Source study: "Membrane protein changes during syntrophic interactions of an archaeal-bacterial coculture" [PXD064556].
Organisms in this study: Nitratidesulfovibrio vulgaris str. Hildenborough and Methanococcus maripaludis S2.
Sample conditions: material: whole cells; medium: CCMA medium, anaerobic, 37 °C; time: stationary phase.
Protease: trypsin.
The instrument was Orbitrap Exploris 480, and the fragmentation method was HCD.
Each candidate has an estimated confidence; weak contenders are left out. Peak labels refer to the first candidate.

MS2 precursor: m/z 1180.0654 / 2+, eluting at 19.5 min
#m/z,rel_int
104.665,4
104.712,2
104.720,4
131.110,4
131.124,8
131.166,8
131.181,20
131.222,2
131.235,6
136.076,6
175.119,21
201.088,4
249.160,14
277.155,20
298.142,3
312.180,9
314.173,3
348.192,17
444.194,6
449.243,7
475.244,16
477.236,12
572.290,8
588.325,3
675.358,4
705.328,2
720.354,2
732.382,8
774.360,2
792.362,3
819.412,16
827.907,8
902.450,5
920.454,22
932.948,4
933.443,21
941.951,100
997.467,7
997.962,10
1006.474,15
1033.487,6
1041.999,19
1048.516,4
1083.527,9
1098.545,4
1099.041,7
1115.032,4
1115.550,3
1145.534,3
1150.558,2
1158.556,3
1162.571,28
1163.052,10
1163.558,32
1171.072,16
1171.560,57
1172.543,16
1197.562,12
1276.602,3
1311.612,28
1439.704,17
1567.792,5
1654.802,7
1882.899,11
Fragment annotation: y1+ at 175.119, y2+ at 312.180, y3+ at 475.244, y4+ at 588.325, y5+ at 675.358, y6+ at 732.382, y7+ at 819.412, y8+ at 920.454, y9+ at 1083.527, y10+ at 1197.562, y11+ at 1311.612, y12+ at 1439.704, y12++ at 720.354, y14+ at 1654.802, y14++ at 827.907, y16+ at 1882.899, y16++ at 941.951, y17++ at 1006.474, y18++ at 1041.999, y19++ at 1098.545, b2+ at 277.155, b3+ at 348.192, b4+ at 477.236, b6+ at 705.328, b7+ at 792.362, b9+ at 1048.516, b10+ at 1162.571, b11+ at 1276.602, y8-H2O+ at 902.450, y16-H2O++ at 932.948, y16-NH3++ at 933.443, y17-H2O++ at 997.467, y17-NH3++ at 997.962, y18-NH3++ at 1033.487, b7-H2O+ at 774.360, b10-NH3+ at 1145.534, a2+ at 249.160, a4+ at 449.243, precursor-H2O++ at 1171.072, precursor-NH3++ at 1171.560, internal-AE at 201.088, internal-AEP at 298.142, internal-LAE at 314.173, internal-PMSQ at 444.194, internal-PMSQK at 572.290, imm. Y at 136.076, y19++ iso1 at 1099.041
Peptide: YLAEPMSQKNNYTSGSIYHR (99%)
Error: +4.2 ppm
Intensity explained: 82%
Cleavages seen: 18 of 19
Taxon: Nitratidesulfovibrio vulgaris
Observed mass: 2358.116 Da
Stretches of unproven order: P5-M6